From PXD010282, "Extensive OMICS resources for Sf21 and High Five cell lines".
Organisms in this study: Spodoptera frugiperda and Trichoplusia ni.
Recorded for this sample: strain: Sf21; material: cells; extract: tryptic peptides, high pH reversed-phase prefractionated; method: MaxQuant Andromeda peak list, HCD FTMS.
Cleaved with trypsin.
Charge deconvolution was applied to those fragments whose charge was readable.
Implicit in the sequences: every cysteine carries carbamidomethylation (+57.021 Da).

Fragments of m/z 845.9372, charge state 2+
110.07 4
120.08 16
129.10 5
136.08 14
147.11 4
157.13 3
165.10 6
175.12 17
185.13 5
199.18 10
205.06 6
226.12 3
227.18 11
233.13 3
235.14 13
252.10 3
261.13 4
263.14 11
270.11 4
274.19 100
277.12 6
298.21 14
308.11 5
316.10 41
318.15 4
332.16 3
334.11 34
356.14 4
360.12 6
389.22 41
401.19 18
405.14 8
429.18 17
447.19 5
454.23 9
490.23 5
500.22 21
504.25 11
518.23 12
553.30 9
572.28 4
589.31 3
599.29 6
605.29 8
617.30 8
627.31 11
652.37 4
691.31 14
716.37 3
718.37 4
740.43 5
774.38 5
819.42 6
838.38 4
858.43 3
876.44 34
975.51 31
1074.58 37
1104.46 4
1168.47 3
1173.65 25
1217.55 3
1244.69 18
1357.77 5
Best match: EGM[Oxidation]IAVVVGTITN[Deamidated]DVR [confident]
Mods: oxidation on M3 and deamidation on N13
Molecular formula: C71H123N19O26S
Calculated monoisotopic mass: 1689.8607 Da
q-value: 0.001
Assignments: 175.12 = y1; 274.19 = y2; 389.22 = y3; 504.25 = y4; 605.29 = y5; 718.37 = y6; 819.42 = y7; 876.44 = y8; 975.51 = y9; 1074.58 = y10; 1173.65 = y11; 1244.69 = y12; 1357.77 = y13; 334.11 = b3; 447.19 = b4; 518.23 = b5; 617.30 = b6; 716.37 = b7; 858.43 = y8-H2O; 270.11 = b3-CH4SO; 316.10 = b3-H2O; 429.18 = b4-H2O; 454.23 = b5-CH4SO; 500.22 = b5-H2O; 553.30 = b6-CH4SO; 599.29 = b6-H2O; 652.37 = b7-CH4SO; 490.23 = a5; 589.31 = a6; 157.13 = int(IA-CO); 185.13 = int(IA); 205.06 = int(GM[Oxidation]); 233.13 = int(M[Oxidation]I-CO); 261.13 = int(M[Oxidation]I); 298.21 = int(VVV); 318.15 = int(GM[Oxidation]I); 332.16 = int(M[Oxidation]IA)